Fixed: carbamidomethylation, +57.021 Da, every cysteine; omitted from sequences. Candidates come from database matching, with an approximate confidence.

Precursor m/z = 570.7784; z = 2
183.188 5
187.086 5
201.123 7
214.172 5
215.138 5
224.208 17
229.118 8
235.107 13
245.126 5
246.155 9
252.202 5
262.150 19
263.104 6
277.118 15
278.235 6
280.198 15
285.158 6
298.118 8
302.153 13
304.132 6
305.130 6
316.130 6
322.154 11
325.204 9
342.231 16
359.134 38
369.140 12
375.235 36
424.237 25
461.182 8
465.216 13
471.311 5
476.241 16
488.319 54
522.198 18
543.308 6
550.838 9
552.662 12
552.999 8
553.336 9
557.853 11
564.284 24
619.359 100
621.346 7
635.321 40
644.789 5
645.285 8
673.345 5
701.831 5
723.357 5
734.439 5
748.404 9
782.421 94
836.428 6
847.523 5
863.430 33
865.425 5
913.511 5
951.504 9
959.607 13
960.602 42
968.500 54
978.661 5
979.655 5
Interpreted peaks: 262.150 [y2+ +SR]; 375.235 [y3+ +I]; 488.319 [y4+ +I]; 619.359 [y5+ +M]; 782.421 [y6+ +Y]; 968.500 [y7+ +W]; 359.134 [b2+ +[Carbamyl]-EW]; 522.198 [b3+ +Y]; 245.126 [y2-NH3+]; 476.241 [y7-NH3++]; 201.123 [internal IS]
Putative IDs:
  [Carbamyl]-EWYMIISR [0.99]
Precursor mass error: -1.0 ppm | Intensity explained: 44% | Backbone bonds with an ion: 6 of 7 | Source protein: E3 ubiquitin-protein ligase HUWE1 (HUWE1, Q7Z6Z7) | Protein positions: 4064-4071 | Order taken from the database: S7-R8

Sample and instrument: The sample analysed here came from Homo sapiens. Conditions of this sample: strain: BT-474; material: cultured breast cancer cells; extract: full proteome, hydrophilic strong anion exchange fractionation; fraction: 20. Peptides were produced with trypsin as the protease. Ion dissociation was performed by HCD.